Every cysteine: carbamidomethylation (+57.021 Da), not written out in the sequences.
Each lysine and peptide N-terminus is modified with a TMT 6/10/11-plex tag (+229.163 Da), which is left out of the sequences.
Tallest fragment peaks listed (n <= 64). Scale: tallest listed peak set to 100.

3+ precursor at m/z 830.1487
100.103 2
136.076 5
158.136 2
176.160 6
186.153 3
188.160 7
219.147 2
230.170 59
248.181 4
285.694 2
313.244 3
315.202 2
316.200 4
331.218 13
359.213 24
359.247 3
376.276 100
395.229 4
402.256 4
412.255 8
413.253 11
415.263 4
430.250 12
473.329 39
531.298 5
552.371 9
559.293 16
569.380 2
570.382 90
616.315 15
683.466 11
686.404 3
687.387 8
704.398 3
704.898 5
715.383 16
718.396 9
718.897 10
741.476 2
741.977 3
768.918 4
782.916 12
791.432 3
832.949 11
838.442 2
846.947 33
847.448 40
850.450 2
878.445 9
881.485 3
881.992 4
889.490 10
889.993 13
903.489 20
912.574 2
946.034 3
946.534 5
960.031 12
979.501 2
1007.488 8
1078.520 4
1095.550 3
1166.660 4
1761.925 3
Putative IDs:
* EAEGVYEAKEQLLPPK, 0.99
Elemental formula: C105[13C]12H189N22[15N]3O33; Monoisotopic mass: 2487.4193 Da; Intensity explained: 81%; Bond coverage: 15 of 15; Taxon: Mus musculus
Fragment assignments: 376.276 is y1, 570.382 is y3, 230.170 is cleaved tag, 847.448 is b11^2+ M+1, 473.329 is y2, 846.947 is b11^2+, 359.213 is b1, 903.489 is b12^2+, 715.383 is b5, 559.293 is b3, 616.315 is b4, 331.218 is a1, 960.031 is b13^2+, 430.250 is b2, 782.916 is b10^2+, 683.466 is y4, 718.897 is b9^2+ M+1, 718.396 is b9^2+, 552.371 is y3-H2O, 878.445 is b6, 687.387 is a5, 1007.488 is b7, 531.298 is a3, 136.076 is imm(Y), 402.256 is a2, 1078.520 is b8, 359.247 is y1-NH3, 741.977 is y9^2+ M+1, 686.404 is internal AKEQ, 979.501 is a7, 285.694 is y3^2+, 850.450 is a6, 741.476 is y9^2+

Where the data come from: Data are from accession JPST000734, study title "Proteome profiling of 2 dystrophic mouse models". The sample material stems from Mus musculus. Experimental condition: strain: C57BL/6 background; material: tibialis anterior muscle; health: mixed: healthy and Duchenne muscular dystrophy models; time: 80 weeks of age; multiplexed genotypes: wild type, mdx, mdx52 (3 mice each); fraction: IEF fraction 49. Cleavage enzyme: trypsin. The fragmentation method was HCD, and the measurements were made on Q Exactive.